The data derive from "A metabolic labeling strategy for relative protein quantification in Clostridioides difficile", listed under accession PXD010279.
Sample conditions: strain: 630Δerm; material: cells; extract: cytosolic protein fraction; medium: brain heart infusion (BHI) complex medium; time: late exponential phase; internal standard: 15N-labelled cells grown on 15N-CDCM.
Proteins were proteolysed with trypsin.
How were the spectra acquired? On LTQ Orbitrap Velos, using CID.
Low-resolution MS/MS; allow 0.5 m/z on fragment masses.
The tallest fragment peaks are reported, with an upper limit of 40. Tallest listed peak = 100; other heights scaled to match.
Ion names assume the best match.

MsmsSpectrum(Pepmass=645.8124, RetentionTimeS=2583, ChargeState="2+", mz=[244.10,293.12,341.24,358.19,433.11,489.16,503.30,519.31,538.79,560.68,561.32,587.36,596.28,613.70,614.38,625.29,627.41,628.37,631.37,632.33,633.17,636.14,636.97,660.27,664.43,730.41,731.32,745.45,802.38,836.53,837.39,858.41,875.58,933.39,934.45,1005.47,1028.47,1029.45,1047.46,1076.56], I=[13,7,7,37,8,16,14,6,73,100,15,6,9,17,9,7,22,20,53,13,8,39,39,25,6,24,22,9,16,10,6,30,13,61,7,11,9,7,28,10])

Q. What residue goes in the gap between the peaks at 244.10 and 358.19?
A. Gap 114.09: asparagine (N), residue mass 114.04.

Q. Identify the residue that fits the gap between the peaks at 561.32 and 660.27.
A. Measured gap 98.95 versus residue mass 99.07: a match to valine (V).

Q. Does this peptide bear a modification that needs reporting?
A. Yes. Mods: oxidation on M4.

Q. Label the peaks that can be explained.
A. 244.10 [y2 +PK], 358.19 [y3 +N], 489.16 [y4 +M], 631.37 [y6 +AA], 730.41 [y7 +V], 858.41 [y8 +Q], 1005.47 [y9 +M[Oxidation]], 503.30 [y9^2], 1076.56 [y10 +A], 538.79 [y10^2], 433.11 [b4], 561.32 [b5 +Q], 660.27 [b6 +V], 802.38 [b8 +AA], 933.39 [b9 +M], 1047.46 [b10 +N], 341.24 [y3-NH3], 614.38 [y6-NH3], 632.33 [y6 M+1], 934.45 [b9 M+1]

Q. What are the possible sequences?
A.
#1 DVAM[Oxidation]QVAAMNPK (0.99)